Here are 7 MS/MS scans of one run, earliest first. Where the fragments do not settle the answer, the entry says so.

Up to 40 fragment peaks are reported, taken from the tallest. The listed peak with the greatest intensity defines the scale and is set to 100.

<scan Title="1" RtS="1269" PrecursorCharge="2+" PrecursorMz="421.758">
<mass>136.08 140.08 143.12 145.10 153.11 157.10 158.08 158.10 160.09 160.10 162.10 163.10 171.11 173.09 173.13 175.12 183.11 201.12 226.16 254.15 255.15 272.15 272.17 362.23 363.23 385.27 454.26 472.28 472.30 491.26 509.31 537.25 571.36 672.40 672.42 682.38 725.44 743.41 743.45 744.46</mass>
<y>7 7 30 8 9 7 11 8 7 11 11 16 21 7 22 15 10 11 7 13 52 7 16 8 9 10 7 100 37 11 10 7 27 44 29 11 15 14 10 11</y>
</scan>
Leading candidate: no reliable match

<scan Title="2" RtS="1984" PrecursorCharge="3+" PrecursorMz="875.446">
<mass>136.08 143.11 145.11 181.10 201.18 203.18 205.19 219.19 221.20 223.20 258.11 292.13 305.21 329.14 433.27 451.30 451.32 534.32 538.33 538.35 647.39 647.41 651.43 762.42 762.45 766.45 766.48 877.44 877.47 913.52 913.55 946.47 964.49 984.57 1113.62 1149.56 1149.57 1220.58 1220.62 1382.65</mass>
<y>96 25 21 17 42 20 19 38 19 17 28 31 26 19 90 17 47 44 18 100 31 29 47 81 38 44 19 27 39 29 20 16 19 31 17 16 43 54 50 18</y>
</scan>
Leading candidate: no confident match

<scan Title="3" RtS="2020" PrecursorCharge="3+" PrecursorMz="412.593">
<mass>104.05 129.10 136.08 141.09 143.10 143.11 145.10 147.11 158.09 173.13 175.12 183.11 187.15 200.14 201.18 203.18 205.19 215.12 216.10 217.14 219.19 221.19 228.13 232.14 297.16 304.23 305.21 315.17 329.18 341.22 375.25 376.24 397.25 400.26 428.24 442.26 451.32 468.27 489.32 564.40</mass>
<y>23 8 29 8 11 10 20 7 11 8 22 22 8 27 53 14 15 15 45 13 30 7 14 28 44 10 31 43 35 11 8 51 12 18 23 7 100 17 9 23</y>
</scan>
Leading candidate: no confident match

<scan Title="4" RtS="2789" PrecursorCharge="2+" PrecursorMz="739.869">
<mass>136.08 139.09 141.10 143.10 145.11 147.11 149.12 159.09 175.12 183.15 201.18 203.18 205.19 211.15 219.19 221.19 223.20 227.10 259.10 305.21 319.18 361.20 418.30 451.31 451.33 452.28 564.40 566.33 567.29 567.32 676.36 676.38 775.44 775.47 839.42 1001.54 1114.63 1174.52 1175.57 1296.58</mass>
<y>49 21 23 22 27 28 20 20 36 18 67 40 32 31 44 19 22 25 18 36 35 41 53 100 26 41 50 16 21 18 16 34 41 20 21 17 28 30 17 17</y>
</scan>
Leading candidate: no peptide assigned

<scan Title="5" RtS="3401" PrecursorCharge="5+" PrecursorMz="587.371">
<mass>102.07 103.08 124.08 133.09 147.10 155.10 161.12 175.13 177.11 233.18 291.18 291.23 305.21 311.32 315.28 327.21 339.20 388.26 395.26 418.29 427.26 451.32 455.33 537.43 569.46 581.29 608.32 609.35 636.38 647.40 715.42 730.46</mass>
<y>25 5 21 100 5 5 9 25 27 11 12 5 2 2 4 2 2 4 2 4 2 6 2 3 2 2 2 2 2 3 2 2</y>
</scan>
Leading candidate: not identified

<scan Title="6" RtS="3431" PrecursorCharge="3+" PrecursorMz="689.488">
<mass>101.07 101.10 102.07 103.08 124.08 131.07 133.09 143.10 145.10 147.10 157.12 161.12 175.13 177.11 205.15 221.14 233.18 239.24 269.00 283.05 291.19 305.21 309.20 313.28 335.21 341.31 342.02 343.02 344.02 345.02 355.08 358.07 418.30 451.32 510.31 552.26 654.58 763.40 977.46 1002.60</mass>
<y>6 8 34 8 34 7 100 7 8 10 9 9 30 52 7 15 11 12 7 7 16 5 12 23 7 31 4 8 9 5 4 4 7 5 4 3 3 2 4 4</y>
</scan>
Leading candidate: not identified

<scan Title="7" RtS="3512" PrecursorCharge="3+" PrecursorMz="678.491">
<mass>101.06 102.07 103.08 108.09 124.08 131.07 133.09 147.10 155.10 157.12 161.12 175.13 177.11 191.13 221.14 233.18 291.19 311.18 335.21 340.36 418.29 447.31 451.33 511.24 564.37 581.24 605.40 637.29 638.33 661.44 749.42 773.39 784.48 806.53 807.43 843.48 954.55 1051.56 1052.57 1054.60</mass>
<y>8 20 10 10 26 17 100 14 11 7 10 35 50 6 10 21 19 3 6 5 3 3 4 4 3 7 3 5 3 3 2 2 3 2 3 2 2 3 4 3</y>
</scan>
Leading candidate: unknown

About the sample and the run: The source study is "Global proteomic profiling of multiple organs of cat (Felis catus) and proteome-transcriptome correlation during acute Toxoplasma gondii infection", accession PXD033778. Organism: Felis catus. Experimental condition: time: 7 days post-infection. Enzyme used for proteolysis: trypsin. The mass spectrometer used for acquisition was TripleTOF 5600.